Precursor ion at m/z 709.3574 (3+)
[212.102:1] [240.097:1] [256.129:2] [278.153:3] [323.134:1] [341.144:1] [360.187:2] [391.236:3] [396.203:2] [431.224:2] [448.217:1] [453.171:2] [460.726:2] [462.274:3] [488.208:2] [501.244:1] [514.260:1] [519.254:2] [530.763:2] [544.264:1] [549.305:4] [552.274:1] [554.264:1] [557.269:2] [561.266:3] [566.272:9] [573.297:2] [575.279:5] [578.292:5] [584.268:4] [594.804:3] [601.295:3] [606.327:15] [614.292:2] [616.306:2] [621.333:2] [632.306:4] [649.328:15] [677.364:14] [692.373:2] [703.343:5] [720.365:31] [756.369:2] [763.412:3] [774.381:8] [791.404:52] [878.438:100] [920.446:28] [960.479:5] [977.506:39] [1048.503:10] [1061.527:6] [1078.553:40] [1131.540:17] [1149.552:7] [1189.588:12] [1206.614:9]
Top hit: SK(cam)SAFAAAEQTVSNAGSAIMK
Chance of being right: 55%
Other contenders: (cam)-SKSAFAAAEQTVSNAGSAIMK 20%; something unlisted 25%
Positional isomers that this scan does not fully resolve.
What each peak is, assuming the first:
b2-NH3	256.129
y2	278.153
b3	360.187
y3	391.236
b8 2+	396.203
b4	431.224
b9 2+	460.726
y4	462.274
y5	549.305
b5-NH3	561.266
b11-H2O 2+	566.272
b11 2+	575.279
b5	578.292
y12-H2O 2+	594.804
y6	606.327
b12-NH3 2+	616.306
a6	621.333
b6-NH3	632.306
b6	649.328
y7	677.364
a7	692.373
b7	720.365
a8	763.412
b8-NH3	774.381
b8	791.404
y9	878.438
b9	920.446
y10-NH3	960.479
y10	977.506
b10	1048.503
y11-NH3	1061.527
y11	1078.553
b11-H2O	1131.540
b11	1149.552
y12-NH3	1189.588
y12	1206.614

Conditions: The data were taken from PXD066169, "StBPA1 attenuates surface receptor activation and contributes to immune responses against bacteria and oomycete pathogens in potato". This one is from Solanum tuberosum. Conditions of this sample: material: recombinant protein (GST-StBPA) in vitro kinase reaction; treatment: MBP-StBAK1 kinase domain. The protease used was trypsin. What were the spectra measured on? Q Exactive.